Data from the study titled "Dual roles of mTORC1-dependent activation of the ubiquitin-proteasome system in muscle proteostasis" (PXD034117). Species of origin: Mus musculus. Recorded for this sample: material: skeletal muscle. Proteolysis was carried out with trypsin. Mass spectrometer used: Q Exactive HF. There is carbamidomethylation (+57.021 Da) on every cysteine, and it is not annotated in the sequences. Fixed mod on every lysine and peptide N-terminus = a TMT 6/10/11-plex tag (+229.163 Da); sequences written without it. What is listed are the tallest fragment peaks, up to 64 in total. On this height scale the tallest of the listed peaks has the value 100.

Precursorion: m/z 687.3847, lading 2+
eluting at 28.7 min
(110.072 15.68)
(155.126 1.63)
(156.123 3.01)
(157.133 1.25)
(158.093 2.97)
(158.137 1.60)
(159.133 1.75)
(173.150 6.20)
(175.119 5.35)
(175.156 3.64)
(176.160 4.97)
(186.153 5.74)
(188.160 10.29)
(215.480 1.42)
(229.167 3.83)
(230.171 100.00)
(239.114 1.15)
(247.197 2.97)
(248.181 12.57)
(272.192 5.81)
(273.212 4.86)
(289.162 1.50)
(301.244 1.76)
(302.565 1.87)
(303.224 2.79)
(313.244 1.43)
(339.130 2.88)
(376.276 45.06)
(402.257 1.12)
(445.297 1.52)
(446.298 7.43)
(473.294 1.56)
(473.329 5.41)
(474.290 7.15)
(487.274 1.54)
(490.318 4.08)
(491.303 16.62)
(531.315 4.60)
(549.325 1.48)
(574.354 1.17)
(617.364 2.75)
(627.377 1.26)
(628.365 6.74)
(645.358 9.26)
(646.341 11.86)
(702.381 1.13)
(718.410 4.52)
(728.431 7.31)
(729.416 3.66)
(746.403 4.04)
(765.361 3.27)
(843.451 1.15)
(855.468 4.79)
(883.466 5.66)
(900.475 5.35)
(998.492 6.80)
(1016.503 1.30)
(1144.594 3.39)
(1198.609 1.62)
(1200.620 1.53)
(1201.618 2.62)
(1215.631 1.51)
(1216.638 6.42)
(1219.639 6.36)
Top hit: PFGNTHN[+0.9840]K
Confidence: 99%
Modified residues: deamidation on N7 | Mass error: +3.2 ppm | Intensity explained: 61% | From protein: Creatine kinase M-type (Ckm, P07310) | Location: 2-9 | Order not shown by the fragments: P1-F2
Fragment ions:
230.171	cleaved tag
376.276	y(1)
491.303	y(2)
110.072	immonium H
645.358	b(4)
446.298	a(2)
474.290	b(2)
998.492	b(7)
628.365	y(3)
883.466	b(6)
900.475	y(6)
855.468	a(6)
531.315	b(3)
718.410	a(5)
746.403	b(5)
729.416	y(4)
617.364	a(4)
473.294	y(2)-H2O
843.451	y(5)